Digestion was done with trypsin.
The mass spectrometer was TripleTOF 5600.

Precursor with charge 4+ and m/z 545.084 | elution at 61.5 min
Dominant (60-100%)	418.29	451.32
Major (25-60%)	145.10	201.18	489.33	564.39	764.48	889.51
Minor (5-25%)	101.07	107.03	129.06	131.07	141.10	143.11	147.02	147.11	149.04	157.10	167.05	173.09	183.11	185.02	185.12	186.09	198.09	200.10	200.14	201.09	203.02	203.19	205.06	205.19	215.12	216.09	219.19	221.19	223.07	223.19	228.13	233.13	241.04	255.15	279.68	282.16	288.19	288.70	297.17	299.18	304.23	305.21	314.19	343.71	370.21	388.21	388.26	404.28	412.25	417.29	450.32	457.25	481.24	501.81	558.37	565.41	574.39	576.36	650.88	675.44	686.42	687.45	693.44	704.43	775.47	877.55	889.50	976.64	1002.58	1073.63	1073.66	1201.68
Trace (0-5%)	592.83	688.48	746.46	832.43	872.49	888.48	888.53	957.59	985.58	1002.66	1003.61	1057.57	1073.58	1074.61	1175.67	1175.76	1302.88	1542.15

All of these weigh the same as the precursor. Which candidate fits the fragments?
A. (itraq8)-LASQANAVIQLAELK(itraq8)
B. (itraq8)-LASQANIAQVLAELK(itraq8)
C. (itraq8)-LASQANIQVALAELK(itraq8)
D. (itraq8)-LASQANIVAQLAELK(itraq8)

B fits best.

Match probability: 0.99
Peaks accounted for: y(1) (451.32), y(2) (564.39), y(3) (693.44), y(4) (764.48), y(5) (877.55), y(6) (976.64), b(1) (418.29), b(2) (489.33), b(3) (576.36), b(4) (704.43), b(5) (775.47), b(6) (889.51), b(7) (1002.58), b(8) (1073.63), b(9) (1201.68), y(3)-H2O (675.44), y(4)-H2O (746.46), b(3)-H2O (558.37), b(4)-H2O (686.42), b(6)-NH3 (872.49), b(7)-NH3 (985.58), int QA (200.10), int NI (228.13), int IAQV (412.25), imm Q (101.07), cleaved tag (305.21)